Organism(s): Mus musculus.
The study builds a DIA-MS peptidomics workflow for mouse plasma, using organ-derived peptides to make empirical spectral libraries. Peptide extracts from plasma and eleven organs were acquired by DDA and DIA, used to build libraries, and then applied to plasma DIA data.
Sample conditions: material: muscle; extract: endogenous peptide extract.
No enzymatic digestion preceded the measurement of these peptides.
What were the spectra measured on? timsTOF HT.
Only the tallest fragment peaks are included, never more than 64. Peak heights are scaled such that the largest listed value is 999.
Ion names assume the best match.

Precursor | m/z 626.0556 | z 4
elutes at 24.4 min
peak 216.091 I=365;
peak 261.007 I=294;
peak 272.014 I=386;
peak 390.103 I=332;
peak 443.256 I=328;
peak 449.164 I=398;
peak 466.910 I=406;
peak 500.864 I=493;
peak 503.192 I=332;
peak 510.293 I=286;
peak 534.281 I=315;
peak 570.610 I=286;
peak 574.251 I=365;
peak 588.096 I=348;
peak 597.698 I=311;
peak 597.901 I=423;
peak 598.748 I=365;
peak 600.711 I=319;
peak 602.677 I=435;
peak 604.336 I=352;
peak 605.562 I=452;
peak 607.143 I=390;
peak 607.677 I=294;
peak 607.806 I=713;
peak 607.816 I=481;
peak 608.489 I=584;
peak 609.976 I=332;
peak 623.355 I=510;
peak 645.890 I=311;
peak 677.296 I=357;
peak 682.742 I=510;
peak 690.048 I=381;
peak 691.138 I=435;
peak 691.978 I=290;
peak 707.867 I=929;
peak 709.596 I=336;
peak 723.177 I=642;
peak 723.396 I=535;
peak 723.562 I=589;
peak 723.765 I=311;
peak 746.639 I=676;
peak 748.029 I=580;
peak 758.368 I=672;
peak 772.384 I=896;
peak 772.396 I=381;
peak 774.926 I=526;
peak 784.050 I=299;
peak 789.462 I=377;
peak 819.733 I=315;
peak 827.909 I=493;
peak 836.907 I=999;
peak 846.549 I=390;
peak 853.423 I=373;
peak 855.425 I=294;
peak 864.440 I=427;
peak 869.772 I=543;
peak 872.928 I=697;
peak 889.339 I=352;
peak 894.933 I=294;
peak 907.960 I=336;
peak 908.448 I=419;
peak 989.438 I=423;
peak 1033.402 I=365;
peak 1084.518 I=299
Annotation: 443.256 = b5, 534.281 = y8 2+, 607.806 = y9 2+, 707.867 = y11 2+, 758.368 = b8, 772.384 = y12 2+, 827.909 = y13-H2O 2+, 836.907 = y13 2+, 907.960 = y15 2+
Top candidate: IKGGSDEAAEESLFMQSQRRVY, probable
Modified residues: none
Precursor error: -3.3 ppm
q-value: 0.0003
Order not fixed by the main ion series: I1-S5, D6-E7, S12-L13, M15-Y22